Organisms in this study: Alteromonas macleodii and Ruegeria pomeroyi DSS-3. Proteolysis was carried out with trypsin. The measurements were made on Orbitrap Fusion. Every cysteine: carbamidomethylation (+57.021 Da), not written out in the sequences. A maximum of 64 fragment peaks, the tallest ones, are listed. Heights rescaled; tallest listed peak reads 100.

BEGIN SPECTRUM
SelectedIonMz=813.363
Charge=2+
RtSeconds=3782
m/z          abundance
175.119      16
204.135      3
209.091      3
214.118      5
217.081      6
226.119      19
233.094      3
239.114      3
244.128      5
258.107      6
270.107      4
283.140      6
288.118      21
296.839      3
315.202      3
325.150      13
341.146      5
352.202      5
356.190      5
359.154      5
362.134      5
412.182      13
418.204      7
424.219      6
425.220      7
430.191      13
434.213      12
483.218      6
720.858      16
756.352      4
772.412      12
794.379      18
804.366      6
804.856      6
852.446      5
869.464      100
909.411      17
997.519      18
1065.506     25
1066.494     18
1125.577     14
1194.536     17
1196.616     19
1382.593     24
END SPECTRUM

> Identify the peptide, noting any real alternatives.
DKGMEGVDTFQQDR
Confidence: 0.99

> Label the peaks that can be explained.
175.119 (y_1); 226.119 (b_2-H2O); 244.128 (b_2); 283.140 (b_3-H2O); 418.204 (y_3); 794.379 (y_6); 804.366 (prec-H2O 2+); 804.856 (prec-NH3 2+); 909.411 (y_7); 1194.536 (y_10); 1382.593 (y_12)

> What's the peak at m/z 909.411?
The peak at m/z 909.411 is the ion y_7, which here means the last 7 residues (DTFQQDR), charge 1+.

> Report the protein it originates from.
5-bromo-4-chloroindolyl phosphate hydrolysis protein (SPO2985, Q5LP65, Ruegeria pomeroyi), residues 152 to 165.

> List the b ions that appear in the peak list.
b2.